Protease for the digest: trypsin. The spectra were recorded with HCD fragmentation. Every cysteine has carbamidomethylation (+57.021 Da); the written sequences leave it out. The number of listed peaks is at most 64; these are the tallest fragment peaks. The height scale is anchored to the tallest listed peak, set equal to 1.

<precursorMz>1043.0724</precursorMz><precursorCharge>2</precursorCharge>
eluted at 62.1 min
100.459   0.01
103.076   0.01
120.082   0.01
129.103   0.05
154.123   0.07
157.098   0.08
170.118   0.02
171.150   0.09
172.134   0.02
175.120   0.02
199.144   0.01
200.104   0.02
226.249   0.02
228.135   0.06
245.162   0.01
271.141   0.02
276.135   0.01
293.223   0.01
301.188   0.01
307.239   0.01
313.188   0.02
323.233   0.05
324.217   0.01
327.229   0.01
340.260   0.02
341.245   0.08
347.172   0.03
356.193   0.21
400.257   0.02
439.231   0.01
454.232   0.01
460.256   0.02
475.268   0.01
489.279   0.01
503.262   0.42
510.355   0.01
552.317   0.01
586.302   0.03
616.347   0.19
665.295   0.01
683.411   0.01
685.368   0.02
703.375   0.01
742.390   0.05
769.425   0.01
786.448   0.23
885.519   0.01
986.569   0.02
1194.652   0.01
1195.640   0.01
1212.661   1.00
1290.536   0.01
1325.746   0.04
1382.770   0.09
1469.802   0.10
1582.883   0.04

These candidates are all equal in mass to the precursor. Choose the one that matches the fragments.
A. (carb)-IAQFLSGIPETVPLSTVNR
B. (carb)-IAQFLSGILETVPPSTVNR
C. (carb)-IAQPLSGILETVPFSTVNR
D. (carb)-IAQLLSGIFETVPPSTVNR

It's A: (carb)-IAQFLSGIPETVPLSTVNR. Per candidate, the matched b and y ions number 16 for A, 14 for B, 5 for C and 6 for D.

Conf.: 0.90
Ion assignments:
m/z 120.082: imm(F)
m/z 129.103: a1
m/z 157.098: b1
m/z 175.120: y1
m/z 200.104: internal AQ
m/z 228.135: b2
m/z 276.135: internal QF
m/z 347.172: internal AQF
m/z 356.193: b3
m/z 460.256: internal AQFL
m/z 475.268: a4
m/z 489.279: y4
m/z 503.262: b4
m/z 616.347: b5
m/z 685.368: b6-H2O
m/z 703.375: b6
m/z 742.390: b7-H2O
m/z 769.425: y7-NH3
m/z 786.448: y7
m/z 885.519: y8
m/z 986.569: y9
m/z 1194.652: y11-H2O
m/z 1195.640: y11-NH3
m/z 1212.661: y11
m/z 1325.746: y12
m/z 1382.770: y13
m/z 1469.802: y14
m/z 1582.883: y15